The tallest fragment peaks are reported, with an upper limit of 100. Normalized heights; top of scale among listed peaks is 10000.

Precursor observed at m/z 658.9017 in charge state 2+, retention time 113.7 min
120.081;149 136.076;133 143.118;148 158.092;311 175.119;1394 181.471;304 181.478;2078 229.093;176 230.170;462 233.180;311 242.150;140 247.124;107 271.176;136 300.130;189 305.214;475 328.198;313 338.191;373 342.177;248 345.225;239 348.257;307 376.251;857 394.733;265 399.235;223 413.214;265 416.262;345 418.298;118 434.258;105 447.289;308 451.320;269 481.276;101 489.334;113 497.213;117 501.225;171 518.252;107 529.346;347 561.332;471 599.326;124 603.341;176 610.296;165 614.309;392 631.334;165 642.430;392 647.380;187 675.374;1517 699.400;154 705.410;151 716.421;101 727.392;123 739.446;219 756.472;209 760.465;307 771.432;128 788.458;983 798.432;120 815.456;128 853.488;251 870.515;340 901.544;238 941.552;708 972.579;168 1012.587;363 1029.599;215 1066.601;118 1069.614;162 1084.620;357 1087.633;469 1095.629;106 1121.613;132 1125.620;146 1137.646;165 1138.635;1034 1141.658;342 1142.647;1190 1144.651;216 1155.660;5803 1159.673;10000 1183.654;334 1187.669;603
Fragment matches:
158.09 → y1-17
175.12 → y1
242.15 → int. LAG
271.18 → y2-17
300.13 → int. ANN
305.21 → intact tag
328.20 → y3-17
342.18 → int. NNL
345.23 → y3
348.26 → a1
376.25 → b1
399.24 → y4-17
413.21 → int. ANNL
416.26 → y4
447.29 → b2
529.35 → y5
561.33 → b3
642.43 → y6
647.38 → a4
675.37 → b4
739.45 → y7-17
756.47 → y7
760.47 → a5
771.43 → b5-17
788.46 → b5
853.49 → y8-17
870.52 → y8
901.54 → b6
941.55 → y9
972.58 → b7
1029.60 → b8
Potential peptides:
1) [TMTpro]-AANNLLAGLR (99%)
Precursor error: -0.6 ppm; Explained intensity: 30%; Cleavages seen: 9 of 9; Peptide ends: one end was not made by the enzyme; Order not fixed by the main ion series: none

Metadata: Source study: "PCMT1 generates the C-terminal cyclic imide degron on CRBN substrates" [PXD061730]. The study's record names Homo sapiens and Mus musculus. Recorded for this sample: run type: fraction series; material: hippocampus; tmt channels: wild type and Crbn knockout mice (4 each); fraction: 4. The peptides result from digestion with trypsin. Acquisition details: instrument Orbitrap Eclipse, fragmentation HCD.